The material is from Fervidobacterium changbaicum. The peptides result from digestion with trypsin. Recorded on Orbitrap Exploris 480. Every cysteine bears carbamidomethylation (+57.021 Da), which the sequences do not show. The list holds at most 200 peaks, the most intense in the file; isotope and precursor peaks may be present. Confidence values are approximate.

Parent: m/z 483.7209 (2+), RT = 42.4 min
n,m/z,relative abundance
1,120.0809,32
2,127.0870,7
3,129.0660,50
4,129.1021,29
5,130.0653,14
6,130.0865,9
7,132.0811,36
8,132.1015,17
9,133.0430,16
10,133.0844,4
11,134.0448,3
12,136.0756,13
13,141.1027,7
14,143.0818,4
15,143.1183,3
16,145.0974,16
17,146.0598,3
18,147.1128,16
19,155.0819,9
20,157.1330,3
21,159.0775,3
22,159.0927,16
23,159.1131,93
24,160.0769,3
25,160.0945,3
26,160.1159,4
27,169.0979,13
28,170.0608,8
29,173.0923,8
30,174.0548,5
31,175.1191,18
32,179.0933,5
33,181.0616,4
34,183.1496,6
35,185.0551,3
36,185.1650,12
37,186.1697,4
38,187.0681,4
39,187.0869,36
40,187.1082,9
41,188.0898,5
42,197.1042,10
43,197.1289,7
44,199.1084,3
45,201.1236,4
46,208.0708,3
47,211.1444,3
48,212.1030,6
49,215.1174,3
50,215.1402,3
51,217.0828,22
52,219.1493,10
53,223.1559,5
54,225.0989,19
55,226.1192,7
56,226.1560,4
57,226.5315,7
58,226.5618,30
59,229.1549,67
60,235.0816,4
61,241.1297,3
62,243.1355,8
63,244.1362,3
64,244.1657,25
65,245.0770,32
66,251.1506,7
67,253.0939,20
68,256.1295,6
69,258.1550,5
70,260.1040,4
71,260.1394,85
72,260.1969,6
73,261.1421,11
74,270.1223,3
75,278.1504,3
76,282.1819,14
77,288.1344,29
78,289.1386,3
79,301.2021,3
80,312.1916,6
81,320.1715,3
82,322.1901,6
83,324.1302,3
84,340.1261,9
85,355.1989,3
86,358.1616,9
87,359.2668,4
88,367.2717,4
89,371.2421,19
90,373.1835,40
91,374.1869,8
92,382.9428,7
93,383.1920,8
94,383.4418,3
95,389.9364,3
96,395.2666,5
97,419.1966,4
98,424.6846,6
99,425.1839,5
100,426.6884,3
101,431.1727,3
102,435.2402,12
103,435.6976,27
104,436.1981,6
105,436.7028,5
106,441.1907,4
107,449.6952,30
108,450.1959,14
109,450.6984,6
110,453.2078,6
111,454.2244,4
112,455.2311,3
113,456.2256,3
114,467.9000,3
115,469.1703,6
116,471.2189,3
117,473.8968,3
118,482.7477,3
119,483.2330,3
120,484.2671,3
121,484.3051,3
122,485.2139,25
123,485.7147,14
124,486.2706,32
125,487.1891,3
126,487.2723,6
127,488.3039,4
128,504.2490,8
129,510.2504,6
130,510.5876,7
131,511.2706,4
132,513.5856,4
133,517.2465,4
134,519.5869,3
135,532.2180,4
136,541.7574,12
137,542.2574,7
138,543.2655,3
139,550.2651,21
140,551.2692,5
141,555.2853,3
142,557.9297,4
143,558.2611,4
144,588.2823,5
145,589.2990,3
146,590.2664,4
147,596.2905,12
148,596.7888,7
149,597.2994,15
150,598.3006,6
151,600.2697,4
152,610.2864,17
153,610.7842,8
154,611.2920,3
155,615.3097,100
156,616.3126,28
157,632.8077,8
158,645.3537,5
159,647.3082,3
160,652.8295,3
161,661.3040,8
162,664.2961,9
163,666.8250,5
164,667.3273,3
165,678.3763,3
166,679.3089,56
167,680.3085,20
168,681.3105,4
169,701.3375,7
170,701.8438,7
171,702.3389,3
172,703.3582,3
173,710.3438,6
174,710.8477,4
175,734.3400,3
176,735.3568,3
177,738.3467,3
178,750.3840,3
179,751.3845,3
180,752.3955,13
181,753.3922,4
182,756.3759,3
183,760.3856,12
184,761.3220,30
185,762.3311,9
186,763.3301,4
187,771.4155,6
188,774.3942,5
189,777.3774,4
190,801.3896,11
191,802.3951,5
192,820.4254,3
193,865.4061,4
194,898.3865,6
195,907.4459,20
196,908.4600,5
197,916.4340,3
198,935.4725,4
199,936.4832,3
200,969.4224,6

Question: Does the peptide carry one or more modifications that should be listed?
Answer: Yes, modified as follows: oxidation on M6.

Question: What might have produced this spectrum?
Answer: TWEDLM[Oxidation]R (probable, 95%)

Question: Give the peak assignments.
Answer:
y5-CH4SO 615.3097
a2 260.1394
y5 679.3089
y4-CH4SO 486.2706
b2 288.1344
y5-CH4SO 13C 616.3126
y4 550.2651
y5 13C 680.3085
y3-CH4SO 371.2421
y1 175.1191
Imm-W 159.0927
y3 435.2402
a2 13C 261.1421
y6-CH4SO 801.3896
y5-H2O 661.3040
y4-CH4SO 13C 487.2723
y6-NH3^2+ 424.6846
y2-CH4SO 258.1550
y6-NH3^2+ 13C 425.1839
y6-CH4SO 13C 802.3951
y4 13C 551.2692
y5 13C2 681.3105
b2 13C 289.1386
b2-H2O 270.1223
Imm-W 13C 160.0945

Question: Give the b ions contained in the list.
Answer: b2.

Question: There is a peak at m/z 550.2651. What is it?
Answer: m/z 550.2651 is assigned as y4, that is, the last 4 residues (DLMR), charge 1+.

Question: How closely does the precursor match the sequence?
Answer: The calculated m/z equals 483.7211; accordingly, the error equals -0.4 ppm.

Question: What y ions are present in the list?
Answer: y1, y3, y4 and y5.